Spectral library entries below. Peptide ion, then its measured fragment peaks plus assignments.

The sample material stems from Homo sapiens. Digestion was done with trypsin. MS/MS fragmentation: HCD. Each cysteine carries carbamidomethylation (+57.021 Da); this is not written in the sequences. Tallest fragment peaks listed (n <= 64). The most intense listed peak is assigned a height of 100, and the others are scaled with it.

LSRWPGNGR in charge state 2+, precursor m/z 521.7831
1) 500.259  100 "y_5"
2) 686.338  61 "y_6"
3) 513.275  54 "precursor-H2O++ isotope"
4) 512.777  52 "precursor-H2O++"
5) 357.225  45 "b_3"
6) 129.103  42
7) 175.119  29 "y_1"
8) 912.445  25 "y_8-NH3"
9) 131.082  23
10) 340.199  23 "b_3-NH3"
11) 201.124  19 "b_2"
12) 886.456  18
13) 301.060  18
14) 543.305  16 "b_4"
15) 868.447  15 "b_8"
16) 299.063  14
17) 112.088  13 "imm(R-NH3)"
18) 147.113  13
19) 504.265  13
20) 173.129  12 "a_2"
21) 158.093  12 "y_1-NH3"
22) 825.412  11 "y_7-NH3"
23) 811.423  11 "b_7"
24) 159.077  10
25) 403.205  10 "y_4"
26) 227.115  10
27) 483.231  10 "y_5-NH3"
28) 506.778  9
29) 115.087  9
30) 159.092  9 "imm(W)"
31) 130.087  9
32) 413.212  8 "y_7-NH3++"
33) 669.309  8 "y_6-NH3"
34) 498.285  8
35) 465.237  8 "y_8++"
36) 421.725  8 "y_7++"
37) 840.442  7
38) 697.383  7 "b_6"
39) 207.114  6
40) 492.258  6
41) 232.141  6 "y_2"
42) 895.423  6
43) 668.327  6
44) 417.037  5
45) 298.169  5
46) 440.224  5
47) 329.230  5 "a_3"
48) 515.315  5
49) 215.114  5 "y_2-NH3"
50) 183.113  5 "b_2-H2O"
51) 167.056  5
52) 110.072  5
53) 885.463  5
54) 658.883  5
55) 346.976  5
56) 482.249  5
57) 240.134  5
58) 269.125  5 "int PGN"
59) 489.260  4
60) 136.076  4
61) 248.162  4
62) 466.205  4
63) 329.159  4 "y_3-NH3"
64) 526.281  4 "b_4-NH3"
Chance of being right: 99%

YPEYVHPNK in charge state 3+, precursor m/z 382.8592
1) 136.076  100 "imm(Y)"
2) 503.286  86
3) 120.082  84
4) 233.166  80
5) 129.103  80 "y_1-H2O"
6) 345.215  56
7) 110.072  48 "imm(H)"
8) 358.210  42 "y_3"
9) 492.253  29 "y_8++"
10) 147.113  28 "y_1"
11) 240.136  26
12) 199.108  25
13) 539.258  21
14) 388.259  20
15) 328.506  20 "y_8+++"
16) 499.293  19
17) 505.254  18
18) 258.146  18
19) 130.087  17 "y_1-NH3"
20) 521.252  16
21) 390.166  16 "b_3"
22) 169.134  16
23) 227.103  16
24) 611.303  15
25) 886.444  15 "y_7"
26) 757.405  14 "y_6"
27) 630.383  14
28) 261.158  14 "y_2"
29) 517.297  13
30) 616.374  13
31) 195.077  12
32) 147.044  12
33) 588.295  12
34) 199.181  12
35) 213.087  12
36) 217.137  11
37) 593.296  11
38) 435.263  11
39) 175.119  11
40) 180.102  11
41) 495.269  11 "y_4"
42) 119.050  10
43) 652.291  10 "b_5"
44) 167.082  9
45) 434.720  6 "y_7-H2O++"
46) 371.230  6
47) 261.127  6 "b_2"
48) 457.254  6
49) 241.083  6
50) 500.285  6
51) 353.220  6
52) 400.199  6 "int YVH"
53) 327.203  5
54) 626.292  5 "int PEYVH"
55) 477.262  5 "y_4-H2O"
56) 598.297  5
57) 499.782  5
58) 740.363  5
59) 489.230  5
60) 212.104  5
61) 416.252  5
62) 257.162  5
63) 461.238  5
64) 758.398  5
Chance of being right: 99%

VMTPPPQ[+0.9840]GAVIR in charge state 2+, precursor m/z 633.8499
1) 741.432  100 "y_7"
2) 838.484  86 "y_8"
3) 935.537  53 "y_9"
4) 249.100  48
5) 515.333  40 "y_5"
6) 203.123  35 "a_2"
7) 419.746  32 "y_8++"
8) 231.117  30 "b_2"
9) 543.329  27
10) 155.119  25
11) 278.152  24
12) 175.120  21 "y_1"
13) 181.098  20 "int TP-H2O"
14) 412.164  18
15) 171.114  18 "int AV"
16) 126.055  16
17) 199.109  16 "int TP"
18) 740.447  16
19) 233.096  15 "int MT"
20) 837.504  14
21) 1036.584  14 "y_10"
22) 468.272  12 "y_9++"
23) 644.380  11 "y_6"
24) 469.186  7
25) 153.103  7
26) 129.103  7
27) 221.105  6
28) 201.124  6
29) 234.125  6
30) 136.076  6
31) 332.165  6 "b_3"
32) 195.114  6 "int PP"
33) 167.119  5 "int PP-CO"
34) 419.252  5
35) 199.181  5
36) 934.549  4
37) 147.113  4
38) 371.222  4 "y_7++"
39) 454.233  4 "int PQ[+0.9840]GAV"
40) 1037.370  4
41) 229.120  4
42) 551.288  4 "int PPQ[+0.9840]GAV"
43) 288.204  3 "y_2"
44) 183.113  3
45) 918.524  3
46) 226.120  3
47) 458.309  3 "y_4"
48) 120.082  3
49) 197.130  3
50) 748.625  3
51) 169.134  3
52) 206.131  3
53) 110.072  3
54) 227.104  3 "int PQ[+0.9840]"
55) 206.853  2
56) 245.076  2
57) 110.097  2
58) 146.800  2
Chance of being right: 99%

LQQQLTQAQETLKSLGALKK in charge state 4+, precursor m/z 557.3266
1) 129.102  100 "y_1-H2O"
2) 693.917  54 "y_13++"
3) 498.267  47 "b_4"
4) 101.071  44 "imm(Q)"
5) 226.180  40
6) 242.149  37 "b_2"
7) 749.441  32 "y_14-NH3++"
8) 716.465  30 "y_7"
9) 257.124  28 "int QQ"
10) 123.080  26
11) 611.349  23 "b_5"
12) 131.118  22
13) 757.943  22 "y_14++"
14) 147.112  21 "y_1"
15) 370.206  21 "b_3"
16) 516.349  19 "y_5"
17) 808.461  19 "y_15++"
18) 658.394  19 "y_12++"
19) 230.113  18 "int TQ"
20) 240.096  17
21) 199.180  17
22) 366.148  17
23) 275.206  17 "y_2"
24) 410.137  16
25) 844.552  16 "y_8"
26) 119.081  15
27) 454.228  14
28) 225.123  14 "b_2-NH3"
29) 649.887  14 "y_12-NH3++"
30) 594.370  14 "y_11++"
31) 200.102  14 "int QA"
32) 585.364  14 "y_11-H2O++"
33) 649.393  13 "y_12-H2O++"
34) 143.118  13 "int LG-CO"
35) 169.086  13
36) 212.101  12 "int TQ-H2O"
37) 368.154  9
38) 129.065  9 "int GA"
39) 353.181  8 "b_3-NH3"
40) 685.406  8 "y_13-NH3++"
41) 387.235  7
42) 119.049  7
43) 748.939  7 "y_14-H2O++"
44) 347.697  7
45) 242.184  7 "int LK"
46) 383.191  7
47) 1187.729  6 "y_11"
48) 481.240  6 "b_4-NH3"
49) 227.179  6
50) 171.113  6 "int LG"
51) 160.042  6
52) 130.087  6 "y_1-NH3"
53) 435.227  6
54) 303.129  6
55) 498.157  6
56) 594.863  6
57) 153.090  6
58) 146.092  6
59) 291.120  6
60) 311.137  5
61) 253.138  5
62) 538.928  5
63) 227.125  5
64) 172.108  5 "int QA-CO"
Chance of being right: 99%